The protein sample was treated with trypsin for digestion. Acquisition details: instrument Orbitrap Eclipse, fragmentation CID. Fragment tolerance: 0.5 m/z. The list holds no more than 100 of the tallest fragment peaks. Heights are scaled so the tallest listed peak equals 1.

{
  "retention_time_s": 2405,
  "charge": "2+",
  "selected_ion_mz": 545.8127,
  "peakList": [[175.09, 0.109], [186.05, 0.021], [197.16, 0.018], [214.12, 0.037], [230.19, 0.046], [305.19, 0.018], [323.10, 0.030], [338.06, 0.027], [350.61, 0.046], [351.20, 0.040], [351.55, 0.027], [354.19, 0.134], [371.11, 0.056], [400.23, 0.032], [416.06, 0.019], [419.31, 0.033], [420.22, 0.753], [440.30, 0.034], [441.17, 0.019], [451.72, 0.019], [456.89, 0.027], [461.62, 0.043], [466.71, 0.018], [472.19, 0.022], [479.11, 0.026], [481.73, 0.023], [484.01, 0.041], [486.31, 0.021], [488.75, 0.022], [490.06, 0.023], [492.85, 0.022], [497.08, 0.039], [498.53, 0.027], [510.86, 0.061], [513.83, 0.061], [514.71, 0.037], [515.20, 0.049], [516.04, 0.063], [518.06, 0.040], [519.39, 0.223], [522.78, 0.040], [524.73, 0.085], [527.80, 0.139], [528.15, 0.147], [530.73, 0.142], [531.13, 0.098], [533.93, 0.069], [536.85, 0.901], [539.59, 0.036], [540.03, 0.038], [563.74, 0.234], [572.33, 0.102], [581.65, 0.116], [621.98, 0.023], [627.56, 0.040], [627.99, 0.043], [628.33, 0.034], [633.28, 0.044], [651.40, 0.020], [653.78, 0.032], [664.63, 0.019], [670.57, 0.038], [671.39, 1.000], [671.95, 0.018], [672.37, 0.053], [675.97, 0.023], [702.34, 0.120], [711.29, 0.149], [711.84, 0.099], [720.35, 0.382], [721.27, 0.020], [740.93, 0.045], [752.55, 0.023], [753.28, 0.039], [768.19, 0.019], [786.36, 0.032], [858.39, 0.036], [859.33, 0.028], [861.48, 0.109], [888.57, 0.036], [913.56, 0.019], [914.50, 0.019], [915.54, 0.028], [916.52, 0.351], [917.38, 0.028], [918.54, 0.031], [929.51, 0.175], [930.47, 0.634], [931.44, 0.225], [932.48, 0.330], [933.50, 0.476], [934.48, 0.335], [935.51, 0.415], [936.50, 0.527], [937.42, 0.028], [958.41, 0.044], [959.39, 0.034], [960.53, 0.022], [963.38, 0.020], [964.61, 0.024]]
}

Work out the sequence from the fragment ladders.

Precursor at m/z 545.8127 and 2+, hence neutral mass 1089.611 Da.

Reading the y ions from the C-terminus, with water plus a proton (19.018) as the start:
y1 175.09: +156.07 = R
y 572.33: +397.24 = a gap (residues unknown)
y 671.39: +99.06 = V
Final y -> MH+: 419.23 = D with the terminal +304.21

b-ion series, N-terminus onward, starting at 1.007 (a proton):
b1 420.22: +419.21 = D with the terminal +304.21
b2 519.39: +99.17 = V
b 633.28: +113.89 = possibly N, or G + G
b 720.35: +87.07 = S
b 916.52: +196.17 = a gap that may be P + V (this step gives no order)
Step from the last b ion to MH+ less water: 156.09 = R

Together the steps give (+304.21)-DV[113.89 Da]S[196.17 Da]R, with each open stretch written as its mass.

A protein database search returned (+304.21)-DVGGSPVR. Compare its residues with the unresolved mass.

113.89: GG, 114.043 by calculation
196.17: PV, 196.121 by calculation
Peptide mass: 1089.610 Da (calculated).

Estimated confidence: 99%
Peak labels: 671.39 y7, 536.85 parent-H2O²⁺, 420.22 b1, 720.35 b5, 916.52 b7, 519.39 b2, 354.19 y3-NH3, 702.34 b5-H2O, 175.09 y1, 572.33 y6, 633.28 b4, 888.57 a7, 440.30 y4-H2O, 917.38 b7+i, 721.27 b5+i